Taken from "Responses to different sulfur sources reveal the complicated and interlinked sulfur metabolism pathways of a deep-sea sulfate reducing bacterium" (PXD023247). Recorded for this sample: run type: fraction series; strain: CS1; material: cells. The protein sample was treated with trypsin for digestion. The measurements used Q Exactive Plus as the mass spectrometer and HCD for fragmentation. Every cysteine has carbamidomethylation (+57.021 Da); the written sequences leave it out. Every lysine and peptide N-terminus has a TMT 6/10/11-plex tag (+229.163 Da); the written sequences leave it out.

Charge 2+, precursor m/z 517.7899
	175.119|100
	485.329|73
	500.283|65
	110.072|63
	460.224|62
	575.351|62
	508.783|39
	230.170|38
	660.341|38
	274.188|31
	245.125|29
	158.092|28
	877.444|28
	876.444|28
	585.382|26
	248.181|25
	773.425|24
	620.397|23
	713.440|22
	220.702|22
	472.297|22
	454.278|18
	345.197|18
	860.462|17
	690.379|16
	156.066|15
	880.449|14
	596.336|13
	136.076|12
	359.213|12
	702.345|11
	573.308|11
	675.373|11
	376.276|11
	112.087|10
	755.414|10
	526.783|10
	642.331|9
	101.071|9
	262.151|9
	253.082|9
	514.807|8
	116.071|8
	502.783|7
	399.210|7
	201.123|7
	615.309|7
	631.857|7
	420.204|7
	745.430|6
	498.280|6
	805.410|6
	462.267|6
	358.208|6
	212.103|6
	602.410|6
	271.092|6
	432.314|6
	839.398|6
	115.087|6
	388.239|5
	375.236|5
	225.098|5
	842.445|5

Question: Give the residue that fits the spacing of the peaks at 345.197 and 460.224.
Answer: The two peaks differ by 115.027; this matches aspartate (D), residue mass 115.027.

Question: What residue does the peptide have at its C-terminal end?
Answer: Residue: arginine (R).

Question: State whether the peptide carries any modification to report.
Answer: None to report.

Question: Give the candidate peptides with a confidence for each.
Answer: DDLSLSR 0.99

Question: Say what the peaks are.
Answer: 175.119 y1 +R | 262.151 y2 +S | 375.236 y3 +L | 462.267 y4 +S | 575.351 y5 +L | 690.379 y6 +D | 345.197 b1 +D | 460.224 b2 +D | 573.308 b3 +L | 660.341 b4 +S | 773.425 b5 +L | 860.462 b6 +S | 158.092 y1-NH3 | 245.125 y2-NH3 | 358.208 y3-NH3 | 642.331 b4-H2O | 755.414 b5-H2O | 842.445 b6-H2O | 745.430 a5 | 508.783 precursor-H2O(2+) | 112.087 imm R-NH3 | 230.170 cleaved tag
Further peaks fit a co-eluting peptide: ELLQHSDPEVR/3 at m/z 517.95, with 274.188 y2 | 472.297 b2 | 500.283 y4 | 585.382 b3 | 615.309 y5 | 702.345 y6 | 713.440 b4 | 839.398 y7